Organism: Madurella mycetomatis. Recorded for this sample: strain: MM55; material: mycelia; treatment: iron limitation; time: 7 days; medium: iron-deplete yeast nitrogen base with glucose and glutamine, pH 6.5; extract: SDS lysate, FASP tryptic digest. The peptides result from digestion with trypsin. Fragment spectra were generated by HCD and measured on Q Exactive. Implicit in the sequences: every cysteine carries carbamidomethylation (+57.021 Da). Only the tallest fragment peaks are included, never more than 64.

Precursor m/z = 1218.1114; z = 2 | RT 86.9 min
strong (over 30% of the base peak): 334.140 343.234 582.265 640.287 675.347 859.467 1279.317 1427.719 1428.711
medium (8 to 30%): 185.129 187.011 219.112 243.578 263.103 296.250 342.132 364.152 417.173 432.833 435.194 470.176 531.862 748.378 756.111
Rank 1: ATFDFAIEIPEDQVALSNMPVK
Posterior probability: 0.90
Runners-up: n/a
Molecular formula: C110H171N25O35S
Mass error: -0.3 ppm
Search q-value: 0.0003
Species: Madurella mycetomatis
Neutral mass: 2434.208 Da
Ion assignments:
334.140,int. DFA
342.132,int. PED
343.234,y3
364.152,int. TFD
417.173,b4-H2O
435.194,b4
582.265,b5
675.347,y6
748.378,b7-H2O
859.467,y8
1427.719,y13
1428.711,y13 iso1